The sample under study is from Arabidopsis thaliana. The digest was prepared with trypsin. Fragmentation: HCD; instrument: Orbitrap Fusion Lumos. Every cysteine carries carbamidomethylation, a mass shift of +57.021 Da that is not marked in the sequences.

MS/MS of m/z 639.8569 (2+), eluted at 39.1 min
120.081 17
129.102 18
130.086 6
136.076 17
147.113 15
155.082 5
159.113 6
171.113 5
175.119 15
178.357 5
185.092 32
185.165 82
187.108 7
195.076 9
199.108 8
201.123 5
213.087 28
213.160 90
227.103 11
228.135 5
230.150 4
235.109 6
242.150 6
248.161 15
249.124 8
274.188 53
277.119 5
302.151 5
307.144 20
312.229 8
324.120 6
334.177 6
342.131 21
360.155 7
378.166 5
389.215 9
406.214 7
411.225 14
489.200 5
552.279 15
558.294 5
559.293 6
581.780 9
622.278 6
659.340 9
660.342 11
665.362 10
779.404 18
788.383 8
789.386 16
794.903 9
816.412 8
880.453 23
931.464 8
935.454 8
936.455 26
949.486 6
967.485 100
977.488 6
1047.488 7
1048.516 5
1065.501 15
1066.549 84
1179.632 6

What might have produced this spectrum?
VLVSTNLYDVR (high)

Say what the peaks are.
175.119 (y1); 274.188 (y2); 389.215 (y3); 552.279 (y4); 665.362 (y5); 779.404 (y6); 880.453 (y7); 967.485 (y8); 1066.549 (y9); 1179.632 (y10); 213.160 (b2); 312.229 (b3); 185.165 (a2); 159.113 (internal-VS-CO); 187.108 (internal-VS); 228.135 (internal-NL); 378.166 (internal-YDV); 136.076 (immonium Y)

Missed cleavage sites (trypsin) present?
No.

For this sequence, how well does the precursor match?
m/z (calc) = 639.8563; error = +1.0 ppm.

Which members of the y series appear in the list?
y1, y2, y3, y4, y5, y6, y7, y8, y9 and y10.